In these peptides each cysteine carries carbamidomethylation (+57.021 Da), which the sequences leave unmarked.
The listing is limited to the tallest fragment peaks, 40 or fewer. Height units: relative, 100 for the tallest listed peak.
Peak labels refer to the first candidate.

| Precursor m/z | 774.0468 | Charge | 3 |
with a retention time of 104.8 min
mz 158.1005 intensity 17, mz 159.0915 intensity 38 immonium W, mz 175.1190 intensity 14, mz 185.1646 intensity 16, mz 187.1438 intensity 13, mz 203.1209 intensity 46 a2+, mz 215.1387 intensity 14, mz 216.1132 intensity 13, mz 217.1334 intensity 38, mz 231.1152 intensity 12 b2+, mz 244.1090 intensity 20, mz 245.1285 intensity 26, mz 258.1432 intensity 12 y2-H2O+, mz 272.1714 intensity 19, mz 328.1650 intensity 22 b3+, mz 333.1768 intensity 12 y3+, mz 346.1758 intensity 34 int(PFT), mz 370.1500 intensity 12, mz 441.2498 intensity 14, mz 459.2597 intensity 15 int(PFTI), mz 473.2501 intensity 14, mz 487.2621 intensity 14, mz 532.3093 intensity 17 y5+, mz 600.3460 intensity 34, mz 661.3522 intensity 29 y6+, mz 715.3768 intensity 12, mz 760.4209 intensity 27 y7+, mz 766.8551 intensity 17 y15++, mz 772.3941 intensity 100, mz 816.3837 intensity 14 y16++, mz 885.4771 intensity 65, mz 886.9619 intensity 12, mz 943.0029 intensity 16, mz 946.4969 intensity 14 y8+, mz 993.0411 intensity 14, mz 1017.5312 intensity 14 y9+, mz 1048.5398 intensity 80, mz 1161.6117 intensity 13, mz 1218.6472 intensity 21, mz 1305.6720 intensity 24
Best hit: MVPFTIVN[+0.9840]GGNGDAWVEAKGEK - 0.50 / MVPFTIVNGGN[+0.9840]GDAWVEAKGEK - 0.35 / other - 0.15
The peaks do not settle the modification site.
Protein match: Chaperone protein DnaK (dnaK, Q5LWJ6)
Taxon: Ruegeria pomeroyi
Neutral mass: 2319.119 Da

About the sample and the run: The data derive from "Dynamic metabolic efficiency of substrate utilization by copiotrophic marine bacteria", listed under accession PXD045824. The study covers Alteromonas macleodii and Ruegeria pomeroyi DSS-3. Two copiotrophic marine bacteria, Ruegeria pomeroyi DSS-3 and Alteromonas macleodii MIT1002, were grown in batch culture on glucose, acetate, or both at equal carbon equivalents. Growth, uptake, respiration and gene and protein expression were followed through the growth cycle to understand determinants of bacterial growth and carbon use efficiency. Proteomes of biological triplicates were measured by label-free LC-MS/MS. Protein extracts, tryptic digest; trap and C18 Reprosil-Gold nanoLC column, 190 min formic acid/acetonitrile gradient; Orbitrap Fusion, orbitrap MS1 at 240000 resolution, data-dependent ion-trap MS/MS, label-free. The sample: strain: DSS-3; material: cells; medium: acetate. The proteins were cleaved with trypsin. Spectra from Orbitrap Fusion.